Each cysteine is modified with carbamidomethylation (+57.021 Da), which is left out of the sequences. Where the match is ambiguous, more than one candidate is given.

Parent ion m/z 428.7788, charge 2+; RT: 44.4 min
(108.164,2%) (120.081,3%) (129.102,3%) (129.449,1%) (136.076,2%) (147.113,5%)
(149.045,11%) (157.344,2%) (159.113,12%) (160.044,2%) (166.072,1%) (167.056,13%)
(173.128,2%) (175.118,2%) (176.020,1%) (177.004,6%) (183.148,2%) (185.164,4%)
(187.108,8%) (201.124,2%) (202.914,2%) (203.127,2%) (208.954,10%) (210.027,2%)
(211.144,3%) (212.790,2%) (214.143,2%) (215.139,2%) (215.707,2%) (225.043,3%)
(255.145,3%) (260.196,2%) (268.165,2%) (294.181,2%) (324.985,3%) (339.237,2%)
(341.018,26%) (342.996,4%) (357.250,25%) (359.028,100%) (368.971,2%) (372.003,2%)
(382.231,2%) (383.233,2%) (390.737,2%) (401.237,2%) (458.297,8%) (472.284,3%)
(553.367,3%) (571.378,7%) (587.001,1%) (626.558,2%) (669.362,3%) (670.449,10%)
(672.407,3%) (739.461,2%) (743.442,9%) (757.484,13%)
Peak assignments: 147.113 y1 | 260.196 y2 | 357.250 y3 | 458.297 y4 | 571.378 y5 | 670.449 y6 | 757.484 y7 | 187.108 b2 | 129.102 y1-H2O | 339.237 y3-H2O | 553.367 y5-H2O | 268.165 b3-H2O | 159.113 a2 | 401.237 internal SVLT
Rank 1: VSVLTPLK (99%)
PTMs: none
Precursor error: +0.1 ppm
Order not shown by the fragments: none

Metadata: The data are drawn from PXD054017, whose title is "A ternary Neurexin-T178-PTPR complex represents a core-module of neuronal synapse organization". Organisms in this study: Mus musculus and Rattus norvegicus. The protease here was trypsin.